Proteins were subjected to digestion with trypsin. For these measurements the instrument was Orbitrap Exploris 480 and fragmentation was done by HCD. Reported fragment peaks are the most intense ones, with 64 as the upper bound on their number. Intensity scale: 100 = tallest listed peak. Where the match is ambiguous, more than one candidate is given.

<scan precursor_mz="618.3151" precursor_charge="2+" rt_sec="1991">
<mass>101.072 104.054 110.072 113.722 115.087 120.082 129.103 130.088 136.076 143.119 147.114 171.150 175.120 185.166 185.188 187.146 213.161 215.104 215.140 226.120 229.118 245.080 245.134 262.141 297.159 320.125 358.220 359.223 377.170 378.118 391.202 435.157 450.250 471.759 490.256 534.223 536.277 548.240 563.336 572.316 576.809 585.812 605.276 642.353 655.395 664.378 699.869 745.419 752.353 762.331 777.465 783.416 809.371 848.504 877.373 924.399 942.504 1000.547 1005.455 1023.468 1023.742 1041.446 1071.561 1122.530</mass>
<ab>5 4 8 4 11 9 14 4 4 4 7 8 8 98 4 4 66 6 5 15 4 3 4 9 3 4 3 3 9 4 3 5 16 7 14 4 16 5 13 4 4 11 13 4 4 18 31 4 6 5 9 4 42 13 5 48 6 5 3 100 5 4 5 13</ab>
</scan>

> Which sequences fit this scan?
IVVDGFDLDDK
Confidence in the match: confident

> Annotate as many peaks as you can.
m/z 147.114: y1
m/z 262.141: y2
m/z 377.170: y3
m/z 490.256: y4
m/z 605.276: y5
m/z 752.353: y6
m/z 809.371: y7
m/z 924.399: y8
m/z 1023.468: y9
m/z 1122.530: y10
m/z 213.161: b2
m/z 129.103: y1-H2O
m/z 130.088: y1-NH3
m/z 1005.455: y9-H2O
m/z 185.166: a2
m/z 215.104: internal VD
m/z 229.118: internal DL
m/z 320.125: internal DGF
m/z 435.157: internal DGFD
m/z 120.082: immonium F